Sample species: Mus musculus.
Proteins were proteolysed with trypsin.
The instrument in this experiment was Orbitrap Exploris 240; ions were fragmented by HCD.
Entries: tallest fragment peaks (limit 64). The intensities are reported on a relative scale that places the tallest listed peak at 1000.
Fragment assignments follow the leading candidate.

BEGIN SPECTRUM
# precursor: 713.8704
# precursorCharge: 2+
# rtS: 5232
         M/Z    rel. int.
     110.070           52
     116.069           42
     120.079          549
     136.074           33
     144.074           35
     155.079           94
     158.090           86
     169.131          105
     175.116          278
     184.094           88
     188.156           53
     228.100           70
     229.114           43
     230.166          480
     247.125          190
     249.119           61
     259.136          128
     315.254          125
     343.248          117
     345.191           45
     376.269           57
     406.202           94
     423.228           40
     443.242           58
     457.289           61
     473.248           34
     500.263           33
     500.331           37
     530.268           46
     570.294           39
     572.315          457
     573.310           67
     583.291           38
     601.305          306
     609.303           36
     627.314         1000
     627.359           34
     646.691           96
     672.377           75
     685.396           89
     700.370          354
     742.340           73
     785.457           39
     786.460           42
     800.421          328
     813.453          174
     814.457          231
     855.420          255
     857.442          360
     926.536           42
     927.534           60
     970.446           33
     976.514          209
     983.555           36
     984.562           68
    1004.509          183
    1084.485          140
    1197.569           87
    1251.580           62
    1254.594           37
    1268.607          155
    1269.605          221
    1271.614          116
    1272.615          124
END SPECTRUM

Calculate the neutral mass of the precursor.
The calculation (m/z − 1.00728) × 2 returns 1425.726 Da.

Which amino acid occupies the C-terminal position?
R, that is, arginine.

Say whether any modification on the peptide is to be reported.
Yes, this peptide carries a TMT 6/10/11-plex tag on the N-terminus.

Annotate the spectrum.
| m/z | ion |
|---|---|
| 175.116 | y1+ |
| 423.228 | y3+ |
| 570.294 | y4+ |
| 627.314 | y5+ |
| 742.340 | y6+ |
| 855.420 | y7+ |
| 970.446 | y8+ |
| 1084.485 | y9+ |
| 343.248 | b1+ |
| 457.289 | b2+ |
| 572.315 | b3+ |
| 685.396 | b4+ |
| 800.421 | b5+ |
| 857.442 | b6+ |
| 1004.509 | b7+ |
| 158.090 | y1-NH3+ |
| 259.136 | y2-NH3+ |
| 406.202 | y3-NH3+ |
| 609.303 | y5-H2O+ |
| 315.254 | a1+ |
| 976.514 | a7+ |
| 229.114 | int. DI |
| 249.119 | int. FT |
| 120.079 | F immonium |
| 230.166 | whole tag |

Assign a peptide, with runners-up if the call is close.
[TMT6plex]-LNDIDGFFTR [0.99]

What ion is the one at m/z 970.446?
It is y8+ at m/z 970.446: the last 8 residues (DIDGFFTR), charge 1+.

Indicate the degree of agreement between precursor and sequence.
Using the theoretical m/z of 713.8800, one obtains an error of -13.5 ppm.